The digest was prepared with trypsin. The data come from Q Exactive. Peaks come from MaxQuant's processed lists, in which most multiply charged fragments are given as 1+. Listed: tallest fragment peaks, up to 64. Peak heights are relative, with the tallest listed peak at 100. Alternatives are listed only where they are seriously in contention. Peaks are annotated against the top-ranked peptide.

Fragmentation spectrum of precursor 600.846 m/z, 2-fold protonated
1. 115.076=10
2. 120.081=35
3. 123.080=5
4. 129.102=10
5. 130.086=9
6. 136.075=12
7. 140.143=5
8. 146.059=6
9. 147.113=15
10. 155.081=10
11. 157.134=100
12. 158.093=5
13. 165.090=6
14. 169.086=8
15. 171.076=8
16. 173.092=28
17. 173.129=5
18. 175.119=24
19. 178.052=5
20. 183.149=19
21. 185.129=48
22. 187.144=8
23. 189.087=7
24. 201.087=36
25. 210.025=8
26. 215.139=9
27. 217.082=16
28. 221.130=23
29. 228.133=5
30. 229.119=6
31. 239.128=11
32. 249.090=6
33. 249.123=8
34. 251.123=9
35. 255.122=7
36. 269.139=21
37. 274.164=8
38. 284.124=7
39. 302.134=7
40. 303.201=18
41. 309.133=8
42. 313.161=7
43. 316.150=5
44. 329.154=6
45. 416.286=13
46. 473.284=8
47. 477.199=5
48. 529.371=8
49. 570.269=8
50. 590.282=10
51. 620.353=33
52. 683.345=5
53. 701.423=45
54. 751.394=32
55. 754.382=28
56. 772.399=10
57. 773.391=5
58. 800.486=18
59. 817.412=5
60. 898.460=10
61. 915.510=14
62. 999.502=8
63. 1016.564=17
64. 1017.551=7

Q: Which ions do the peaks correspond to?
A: 147.11 -> y1, 303.20 -> y3, 416.29 -> y4, 529.37 -> y5, 701.42 -> y7, 800.49 -> y8, 915.51 -> y9, 1016.56 -> y10, 185.13 -> b2, 129.10 -> y1-18, 130.09 -> y1-17, 157.13 -> a2, 316.15 -> TDV internal

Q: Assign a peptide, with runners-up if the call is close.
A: ALTDVGDILGVK (confidence 99%)

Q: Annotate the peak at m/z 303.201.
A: You are looking at y3 at m/z 303.201, which corresponds to the last 3 residues (GVK), charge 1+.

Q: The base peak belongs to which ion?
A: That peak, m/z 157.134, is a2: the first 2 residues (AL), charge 1+, minus CO.

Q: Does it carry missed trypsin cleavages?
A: The peptide contains none.

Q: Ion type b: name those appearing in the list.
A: b2.